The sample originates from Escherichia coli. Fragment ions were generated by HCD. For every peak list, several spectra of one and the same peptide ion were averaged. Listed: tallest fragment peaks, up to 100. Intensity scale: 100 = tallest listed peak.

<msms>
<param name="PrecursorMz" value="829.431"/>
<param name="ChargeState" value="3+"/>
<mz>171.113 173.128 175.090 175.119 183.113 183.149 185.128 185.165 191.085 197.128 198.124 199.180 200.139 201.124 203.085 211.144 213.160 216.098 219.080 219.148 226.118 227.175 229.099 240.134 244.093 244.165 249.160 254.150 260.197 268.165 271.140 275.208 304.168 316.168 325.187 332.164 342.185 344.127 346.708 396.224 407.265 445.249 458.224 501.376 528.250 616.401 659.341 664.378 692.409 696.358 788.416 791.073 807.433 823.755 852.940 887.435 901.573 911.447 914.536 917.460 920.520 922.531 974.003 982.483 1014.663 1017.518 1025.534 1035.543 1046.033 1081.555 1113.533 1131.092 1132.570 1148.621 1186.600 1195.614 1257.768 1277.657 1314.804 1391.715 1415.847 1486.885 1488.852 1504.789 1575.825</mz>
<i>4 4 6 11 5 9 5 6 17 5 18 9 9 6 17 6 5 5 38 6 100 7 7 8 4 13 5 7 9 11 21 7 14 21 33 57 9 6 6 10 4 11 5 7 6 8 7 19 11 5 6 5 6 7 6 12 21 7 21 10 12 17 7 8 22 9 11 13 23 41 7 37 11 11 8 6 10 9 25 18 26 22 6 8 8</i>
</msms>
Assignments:
m/z 260.197: y2 +LK
m/z 407.265: y3 +F
m/z 692.409: y5 +RE
m/z 346.708: y5++
m/z 807.433: y6 +D
m/z 920.520: y7 +L
m/z 1035.543: y8 +D
m/z 1148.621: y9 +L
m/z 1277.657: y10 +E
m/z 1391.715: y11 +N
m/z 696.358: y11++
m/z 1504.789: y12 +L
m/z 1575.825: y13 +A
m/z 788.416: y13++
m/z 852.940: y14++ +E
m/z 917.460: y15++ +E
m/z 974.003: y16++ +L
m/z 1017.518: y17++ +S
m/z 1046.033: y18++ +G
m/z 1081.555: y19++ +A
m/z 1131.092: y20++ +V
m/z 226.118: b2 +PQ
m/z 325.187: b3 +V
m/z 396.224: b4 +A
m/z 911.447: b9
m/z 982.483: b10 +A
m/z 1186.600: y21-NH3++
m/z 198.124: a2
m/z 823.755: parent-NH3+++
m/z 171.113: int VA
m/z 173.128: int SL-CO
m/z 183.113: int SL-H2O
m/z 185.128: int AL
m/z 201.124: int SL
m/z 216.098: int AGS
m/z 244.093: int NE
Suggested sequence: PQVAGSLEEALNELDLDREFLK - 0.99
Mods: none
Formula: C109H176N28O38
Calculated monoisotopic mass: 2485.2700 Da
Backbone bonds with an ion: 18 of 21
Protein: Glutamine synthetase (glnA, P0A9C5)
Taxon: Escherichia coli
Stretches of unproven order: P1-Q2, R18-E19, L21-K22